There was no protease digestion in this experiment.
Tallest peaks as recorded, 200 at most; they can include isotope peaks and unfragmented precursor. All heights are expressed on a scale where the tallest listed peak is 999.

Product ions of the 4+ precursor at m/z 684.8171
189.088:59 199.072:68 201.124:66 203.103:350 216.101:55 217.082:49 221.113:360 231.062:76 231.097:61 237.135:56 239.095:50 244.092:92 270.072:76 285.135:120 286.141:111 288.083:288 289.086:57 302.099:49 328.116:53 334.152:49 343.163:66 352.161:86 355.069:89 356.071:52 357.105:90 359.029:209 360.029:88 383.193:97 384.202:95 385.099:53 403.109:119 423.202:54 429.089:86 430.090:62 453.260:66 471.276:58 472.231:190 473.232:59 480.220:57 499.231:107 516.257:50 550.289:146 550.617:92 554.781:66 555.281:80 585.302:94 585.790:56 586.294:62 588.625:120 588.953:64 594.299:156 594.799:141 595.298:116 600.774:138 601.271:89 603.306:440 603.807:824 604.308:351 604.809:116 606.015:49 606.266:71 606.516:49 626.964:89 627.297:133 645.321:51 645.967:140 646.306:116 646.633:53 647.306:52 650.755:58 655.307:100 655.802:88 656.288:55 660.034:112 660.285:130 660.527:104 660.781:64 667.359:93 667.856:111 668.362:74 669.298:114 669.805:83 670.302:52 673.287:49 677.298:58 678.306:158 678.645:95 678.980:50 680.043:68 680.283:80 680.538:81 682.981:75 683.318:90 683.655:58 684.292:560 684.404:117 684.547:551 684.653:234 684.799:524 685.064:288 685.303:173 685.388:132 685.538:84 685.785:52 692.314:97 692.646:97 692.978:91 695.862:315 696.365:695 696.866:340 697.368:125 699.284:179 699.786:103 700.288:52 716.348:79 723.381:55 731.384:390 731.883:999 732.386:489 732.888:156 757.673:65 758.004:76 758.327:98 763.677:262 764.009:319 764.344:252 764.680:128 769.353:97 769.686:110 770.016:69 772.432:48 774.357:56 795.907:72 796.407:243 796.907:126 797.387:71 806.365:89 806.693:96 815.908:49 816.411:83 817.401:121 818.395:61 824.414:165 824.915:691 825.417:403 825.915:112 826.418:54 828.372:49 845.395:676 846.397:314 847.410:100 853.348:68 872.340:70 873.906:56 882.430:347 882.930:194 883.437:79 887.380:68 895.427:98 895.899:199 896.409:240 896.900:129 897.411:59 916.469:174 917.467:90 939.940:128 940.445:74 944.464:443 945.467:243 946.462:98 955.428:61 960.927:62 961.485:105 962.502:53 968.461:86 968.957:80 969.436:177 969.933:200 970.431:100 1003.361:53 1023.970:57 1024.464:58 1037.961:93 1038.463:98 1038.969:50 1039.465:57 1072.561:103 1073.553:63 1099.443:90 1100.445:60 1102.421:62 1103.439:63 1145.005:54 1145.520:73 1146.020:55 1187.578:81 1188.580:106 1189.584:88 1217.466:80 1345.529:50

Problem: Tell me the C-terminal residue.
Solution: T, that is, threonine.

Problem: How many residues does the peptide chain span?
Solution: Residue count: 22.

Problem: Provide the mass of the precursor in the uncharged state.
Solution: 2735.239 Da = 4 × (m/z − 1.00728).

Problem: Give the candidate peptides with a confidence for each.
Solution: WERPFEVKDTEEEDFHVDQVTT, probability 99%

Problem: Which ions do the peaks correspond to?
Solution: 203.103 [y2-H2O]; 221.113 [y2]; 343.163 [int. VDQ]; 352.161 [int. HVD]; 384.202 [int. FHV]; 423.202 [b6(2+)]; 472.231 [b3]; 473.232 [b3 iso1]; 480.220 [int. HVDQ]; 499.231 [int. DFHV]; 585.790 [b9-NH3(2+)]; 586.294 [b9-NH3(2+) iso1]; 594.299 [b9(2+)]; 594.799 [b9(2+) iso1]; 595.298 [b9(2+) iso2]; 646.633 [b15(3+)]; 660.285 [y11(2+)]; 660.781 [y11(2+) iso1]; 692.314 [b16(3+)]; 692.646 [b16(3+) iso1]; 692.978 [b16(3+) iso2]; 716.348 [b5]; 763.677 [b18(3+)]; 764.009 [b18(3+) iso1]; 764.344 [b18(3+) iso2]; 764.680 [b18(3+) iso3]; 806.365 [b19(3+)]; 806.693 [b19(3+) iso1]; 817.401 [a6]; 828.372 [b6-NH3]; 845.395 [b6]; 846.397 [b6 iso1]; 887.380 [b14-NH3(2+)]; 895.899 [b14(2+)]; 916.469 [a7]; 917.467 [a7 iso1]; 944.464 [b7]; 945.467 [b7 iso1]; 946.462 [b7 iso2]; 960.927 [b15-NH3(2+)]; 969.436 [b15(2+)]; 969.933 [b15(2+) iso1]; 970.431 [b15(2+) iso2]; 1037.961 [b16(2+)]; 1038.463 [b16(2+) iso1]; 1038.969 [b16(2+) iso2]; 1039.465 [b16(2+) iso3]; 1072.561 [b8]; 1145.005 [b18(2+)]; 1187.578 [b9]; 1188.580 [b9 iso1]; 1189.584 [b9 iso2]

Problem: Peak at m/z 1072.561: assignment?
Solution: mz=1072.561; ion=b8; description=the first 8 residues (WERPFEVK), charge 1+

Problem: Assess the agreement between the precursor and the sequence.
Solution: With a calculated m/z of 684.8161, the error comes to +1.5 ppm.

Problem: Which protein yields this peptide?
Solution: Alpha-1-antitrypsin (SERPINA1, P01009), residues 218 to 239.

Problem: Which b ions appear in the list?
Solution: b3, b5, b6, b7, b8, b9, b14, b15, b16, b18 and b19.